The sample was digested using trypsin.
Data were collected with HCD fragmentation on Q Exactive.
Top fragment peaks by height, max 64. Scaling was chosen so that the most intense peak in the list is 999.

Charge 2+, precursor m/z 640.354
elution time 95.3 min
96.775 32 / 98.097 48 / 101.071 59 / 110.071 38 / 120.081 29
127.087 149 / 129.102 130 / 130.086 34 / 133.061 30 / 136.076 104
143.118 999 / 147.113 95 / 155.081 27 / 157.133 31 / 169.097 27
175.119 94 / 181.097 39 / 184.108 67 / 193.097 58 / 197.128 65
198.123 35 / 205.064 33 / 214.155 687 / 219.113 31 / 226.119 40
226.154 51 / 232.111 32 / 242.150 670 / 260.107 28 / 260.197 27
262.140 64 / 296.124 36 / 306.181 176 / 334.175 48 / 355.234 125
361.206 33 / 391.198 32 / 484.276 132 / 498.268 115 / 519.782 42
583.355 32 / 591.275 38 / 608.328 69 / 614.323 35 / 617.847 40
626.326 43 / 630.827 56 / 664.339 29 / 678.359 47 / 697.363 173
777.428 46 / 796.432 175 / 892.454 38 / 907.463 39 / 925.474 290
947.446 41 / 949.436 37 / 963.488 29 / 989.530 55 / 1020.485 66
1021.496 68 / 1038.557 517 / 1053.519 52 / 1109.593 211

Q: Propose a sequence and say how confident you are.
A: [+57.0215]-IALEVAQHVDK
Confidence: 85%

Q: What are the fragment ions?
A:
| m/z | ion |
|---|---|
| 101.071 | Q immonium |
| 110.071 | H immonium |
| 129.102 | y1-H2O |
| 130.086 | y1-NH3 |
| 143.118 | a1 |
| 147.113 | y1 |
| 214.155 | a2 |
| 242.150 | b2 |
| 262.140 | y2 |
| 355.234 | b3 |
| 361.206 | y3 |
| 484.276 | b4 |
| 498.268 | y4 |
| 519.782 | y9^2 |
| 626.326 | y5 |
| 697.363 | y6 |
| 796.432 | y7 |
| 907.463 | y8-H2O |
| 925.474 | y8 |
| 1038.557 | y9 |
| 1109.593 | y10 |